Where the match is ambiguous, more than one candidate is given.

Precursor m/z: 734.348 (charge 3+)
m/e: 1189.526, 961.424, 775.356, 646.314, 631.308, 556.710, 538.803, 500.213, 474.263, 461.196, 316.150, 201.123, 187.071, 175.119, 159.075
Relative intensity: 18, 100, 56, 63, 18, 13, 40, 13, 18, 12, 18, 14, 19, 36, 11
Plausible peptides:
1. ETFTGLYSLDIGEEGDEAVR	90%
Modified residues: none; Formula: C95H145N23O37; Calculated mass: 2200.0172 Da; Bonds covered: 6 of 19; Order taken from the database: E1-L9, D10-I11, G12-E13, G15-D16, E17-V19
Fragment assignments:
  961.424 y9
  646.314 y6
  775.356 y7
  175.119 y1
  187.071 internal-GE
  316.150 internal-SLD
  474.263 y4
  1189.526 y11
  631.308 b6-18
  201.123 internal-SL
  461.196 b4-18
  159.075 internal-TG

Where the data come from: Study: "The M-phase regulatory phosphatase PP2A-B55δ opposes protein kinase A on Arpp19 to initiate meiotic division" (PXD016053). The sample derives from Xenopus laevis. The proteins had been digested by trypsin. What were the spectra measured on? Q Exactive Plus.